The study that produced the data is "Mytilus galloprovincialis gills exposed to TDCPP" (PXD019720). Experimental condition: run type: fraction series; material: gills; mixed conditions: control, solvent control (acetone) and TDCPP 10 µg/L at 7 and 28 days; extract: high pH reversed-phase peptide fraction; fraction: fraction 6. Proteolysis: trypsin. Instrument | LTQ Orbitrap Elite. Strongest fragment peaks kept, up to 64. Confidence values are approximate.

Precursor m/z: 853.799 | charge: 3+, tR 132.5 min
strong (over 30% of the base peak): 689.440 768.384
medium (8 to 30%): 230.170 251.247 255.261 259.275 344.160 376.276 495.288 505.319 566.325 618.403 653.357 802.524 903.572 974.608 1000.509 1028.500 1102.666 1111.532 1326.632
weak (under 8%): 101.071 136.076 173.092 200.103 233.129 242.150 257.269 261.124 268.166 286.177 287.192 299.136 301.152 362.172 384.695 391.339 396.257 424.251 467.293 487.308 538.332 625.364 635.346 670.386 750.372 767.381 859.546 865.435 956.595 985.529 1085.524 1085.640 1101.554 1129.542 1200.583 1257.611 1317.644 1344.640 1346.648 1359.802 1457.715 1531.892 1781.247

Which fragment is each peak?
y1 +K[+229.1629] (376.276), y2 +E (505.319), y3 +L (618.403), y4 +A (689.440), y5 +L (802.524), y6 +T (903.572), y7 +A (974.608), y8 +Q (1102.666), y11 +GSL (1359.802), y13 +TA (1531.892), b1 +[+229.1629]-G (287.192), b2 +H (424.251), b3 +A (495.288), b4 +A (566.325), b5 +S (653.357), b6 +D (768.384), b6^2 (384.695), b7 +P (865.435), b8 +Y (1028.500), b9 +T (1129.542), b10 +A (1200.583), b11 +G (1257.611), b12 +S (1344.640), b13 +L (1457.715), y2-H2O (487.308), y7-H2O (956.595), y8-NH3 (1085.640), b5-H2O (635.346), b6-H2O (750.372), b9-H2O (1111.532), b12-H2O (1326.632), a2 (396.257), a3 (467.293), a4 (538.332), a5 (625.364), a8 (1000.509), a9 (1101.554), internal-TA (173.092), internal-QA (200.103), internal-PY-CO (233.129), internal-LQ (242.150), internal-PY (261.124), internal-ATL-H2O (268.166), internal-ATL (286.177), internal-QAT (301.152), internal-PYT-H2O (344.160), internal-PYT (362.172), immonium Q (101.071), immonium Y (136.076), cleaved tag (230.170)

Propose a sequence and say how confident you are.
{"[+229.1629]-GHAASDPYTAGSLQATLALEK[+229.1629]": "99%"}

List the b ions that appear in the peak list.
b1, b2, b3, b4, b5, b6, b7, b8, b9, b10, b11, b12 and b13.

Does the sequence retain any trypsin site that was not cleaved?
No, none.